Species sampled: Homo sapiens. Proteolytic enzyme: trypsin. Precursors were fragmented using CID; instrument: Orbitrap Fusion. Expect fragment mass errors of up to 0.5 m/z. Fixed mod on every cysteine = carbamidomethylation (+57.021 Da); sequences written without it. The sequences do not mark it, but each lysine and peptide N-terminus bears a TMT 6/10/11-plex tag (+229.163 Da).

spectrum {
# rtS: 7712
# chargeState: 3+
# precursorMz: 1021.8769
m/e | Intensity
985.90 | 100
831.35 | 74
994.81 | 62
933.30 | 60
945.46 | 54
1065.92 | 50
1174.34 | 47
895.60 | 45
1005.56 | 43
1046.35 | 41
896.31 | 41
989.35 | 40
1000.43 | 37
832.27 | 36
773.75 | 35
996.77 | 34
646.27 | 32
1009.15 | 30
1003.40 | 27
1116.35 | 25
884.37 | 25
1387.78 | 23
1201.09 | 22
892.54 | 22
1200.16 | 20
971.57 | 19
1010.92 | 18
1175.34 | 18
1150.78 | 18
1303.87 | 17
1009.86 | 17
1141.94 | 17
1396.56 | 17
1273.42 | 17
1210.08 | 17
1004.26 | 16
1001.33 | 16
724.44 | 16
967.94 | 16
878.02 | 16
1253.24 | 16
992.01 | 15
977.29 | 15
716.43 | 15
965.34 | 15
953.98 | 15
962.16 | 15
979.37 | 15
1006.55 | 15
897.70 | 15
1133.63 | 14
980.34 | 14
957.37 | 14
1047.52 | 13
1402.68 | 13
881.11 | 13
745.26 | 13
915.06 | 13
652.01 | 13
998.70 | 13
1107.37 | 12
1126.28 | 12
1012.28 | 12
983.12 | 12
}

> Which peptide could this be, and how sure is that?
* RGAPLPAPALEEDDEVQITSVSTSVPR - 99%

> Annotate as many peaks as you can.
646.27: y6
652.01: b11++
716.43: b12++
724.44: b5
745.26: y7
773.75: b13++
831.35: b14++
881.11: y16++
892.54: b7
895.60: b15++
933.30: y9
945.46: b16++
989.35: b8
1009.15: b17++
1046.35: y10
1047.52: y10 13C
1065.92: b18++
1116.35: b19++
1174.34: y11
1175.34: y11 13C
1253.24: b22++
1273.42: y12
1303.87: b23++
1396.56: b25++
1402.68: y13

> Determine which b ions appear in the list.
b5, b7, b8, b11, b12, b13, b14, b15, b16, b17, b18, b19, b22, b23 and b25.